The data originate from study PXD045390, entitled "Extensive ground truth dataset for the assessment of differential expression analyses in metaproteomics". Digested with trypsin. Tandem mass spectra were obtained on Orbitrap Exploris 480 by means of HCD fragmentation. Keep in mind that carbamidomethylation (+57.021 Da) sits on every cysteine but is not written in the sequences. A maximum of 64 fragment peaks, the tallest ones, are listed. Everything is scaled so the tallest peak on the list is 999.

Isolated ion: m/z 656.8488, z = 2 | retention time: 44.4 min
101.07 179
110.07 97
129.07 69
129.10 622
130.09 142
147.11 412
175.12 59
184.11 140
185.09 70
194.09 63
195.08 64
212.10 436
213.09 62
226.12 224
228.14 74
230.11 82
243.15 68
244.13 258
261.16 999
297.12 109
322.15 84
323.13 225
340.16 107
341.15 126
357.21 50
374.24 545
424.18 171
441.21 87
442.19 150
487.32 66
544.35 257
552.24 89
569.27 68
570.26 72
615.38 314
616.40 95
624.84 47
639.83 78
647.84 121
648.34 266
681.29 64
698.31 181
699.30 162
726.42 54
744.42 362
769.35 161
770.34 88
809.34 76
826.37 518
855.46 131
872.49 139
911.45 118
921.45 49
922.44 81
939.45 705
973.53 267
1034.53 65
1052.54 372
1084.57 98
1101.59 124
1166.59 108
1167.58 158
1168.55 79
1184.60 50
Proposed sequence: QT[Dehydrated]QTQEAGIINK 90%
Modified residues: dehydration on T2
Chemical formula: C55H93N17O20
Calculated mass: 1311.6783 Da
Explained intensity: 84%
Cleavages seen: 10 of 11
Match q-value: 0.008
Assigned peaks:
mz,ion
101.07,a(1)
129.07,internal-AG
129.10,y(1)-H2O
130.09,y(1)-NH3
147.11,y(1)
184.11,a(2)
194.09,b(2)-H2O
195.08,b(2)-NH3
212.10,b(2)
228.14,internal-IN
230.11,internal-QT
243.15,y(2)-H2O
244.13,y(2)-NH3
261.16,y(2)
322.15,b(3)-H2O
323.13,b(3)-NH3
340.16,b(3)
357.21,y(3)-NH3
374.24,y(3)
424.18,b(4)-NH3
441.21,b(4)
487.32,y(4)
544.35,y(5)
552.24,b(5)-NH3
569.27,b(5)
615.38,y(6)
647.84,precursor-H2O++
648.34,precursor-NH3++
681.29,b(6)-NH3
698.31,b(6)
726.42,y(7)-H2O
744.42,y(7)
769.35,b(7)
809.34,b(8)-NH3
826.37,b(8)
855.46,y(8)-NH3
872.49,y(8)
911.45,a(9)
921.45,b(9)-H2O
939.45,b(9)
973.53,y(9)
1034.53,b(10)-H2O
1052.54,b(10)
1084.57,y(10)-NH3
1101.59,y(10)
1166.59,b(11)